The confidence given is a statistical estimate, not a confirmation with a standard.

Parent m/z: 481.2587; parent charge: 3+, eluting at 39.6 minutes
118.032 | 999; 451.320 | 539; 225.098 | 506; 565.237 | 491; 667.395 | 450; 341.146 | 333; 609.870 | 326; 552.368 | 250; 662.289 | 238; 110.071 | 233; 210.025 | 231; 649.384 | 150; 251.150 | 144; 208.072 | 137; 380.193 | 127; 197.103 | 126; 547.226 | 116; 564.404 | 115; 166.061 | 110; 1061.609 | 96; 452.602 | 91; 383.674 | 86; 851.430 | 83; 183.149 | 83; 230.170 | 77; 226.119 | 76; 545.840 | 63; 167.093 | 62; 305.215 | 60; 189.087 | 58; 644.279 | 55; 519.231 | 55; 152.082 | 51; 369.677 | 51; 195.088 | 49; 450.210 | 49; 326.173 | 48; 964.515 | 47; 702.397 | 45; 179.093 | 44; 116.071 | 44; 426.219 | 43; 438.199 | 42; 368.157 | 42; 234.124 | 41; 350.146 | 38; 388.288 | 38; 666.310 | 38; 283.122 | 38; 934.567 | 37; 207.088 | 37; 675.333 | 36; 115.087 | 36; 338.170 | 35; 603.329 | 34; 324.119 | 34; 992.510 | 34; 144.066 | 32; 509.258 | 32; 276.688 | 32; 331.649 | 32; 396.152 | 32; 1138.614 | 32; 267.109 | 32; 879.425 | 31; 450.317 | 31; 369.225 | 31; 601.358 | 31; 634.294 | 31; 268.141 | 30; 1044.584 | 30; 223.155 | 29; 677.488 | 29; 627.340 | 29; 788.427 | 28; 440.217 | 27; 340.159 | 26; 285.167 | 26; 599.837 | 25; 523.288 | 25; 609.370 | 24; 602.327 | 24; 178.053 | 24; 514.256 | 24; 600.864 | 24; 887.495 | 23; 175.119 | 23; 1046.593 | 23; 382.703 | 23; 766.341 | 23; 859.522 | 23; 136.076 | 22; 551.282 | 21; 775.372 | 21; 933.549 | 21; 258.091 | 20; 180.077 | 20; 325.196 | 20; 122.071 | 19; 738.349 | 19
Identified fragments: 451.320 -> y1 +K[+304.2071], 552.368 -> y2 +T, 276.688 -> y2++, 667.395 -> y3 +D, 225.098 -> b2 +SH, 450.210 -> b4 +PQ, 565.237 -> b5 +D, 283.122 -> b5++, 662.289 -> b6 +P, 331.649 -> b6++, 775.372 -> b7 +I, 649.384 -> y3-H2O, 325.196 -> y3-H2O++, 859.522 -> y5-H2O, 207.088 -> b2-H2O, 547.226 -> b5-H2O, 644.279 -> b6-H2O, 197.103 -> a2, 634.294 -> a6, 326.173 -> int(DPI), 341.146 -> int(PQD), 438.199 -> int(PQDP), 551.282 -> int(PQDPI), 666.310 -> int(PQDPID), 110.071 -> H immonium, 305.215 -> tag ion
Likeliest peptide: SHPQDPIDTK[+304.2071] (confidence 99%)
Theoretical neutral mass: 1440.7533 Da
Share of listed intensity explained: 46%
Cleavages seen: 7 of 9
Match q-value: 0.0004
Protein's organism: Mus musculus

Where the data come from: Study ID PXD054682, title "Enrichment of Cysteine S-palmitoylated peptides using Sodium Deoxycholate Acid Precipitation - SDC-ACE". The study's record names Acyrthosiphon pisum and Mus musculus. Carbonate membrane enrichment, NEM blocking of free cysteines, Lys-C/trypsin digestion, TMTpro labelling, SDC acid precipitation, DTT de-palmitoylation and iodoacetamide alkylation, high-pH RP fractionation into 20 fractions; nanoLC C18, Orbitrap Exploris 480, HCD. The sample: material: tissue membrane protein fraction (pooled TMT mix of six tissues); tmt channels: kidney, heart, brain, liver, brown adipose tissue, white adipose tissue (2 replicates each), tissue mixture; extract: SDC-ACE enriched de-palmitoylated peptides; method: TMTpro labelling, high pH RP fractionation, Orbitrap Exploris 480, HCD; fraction: high pH fraction 05. The protease here was trypsin. Ion dissociation was performed by HCD.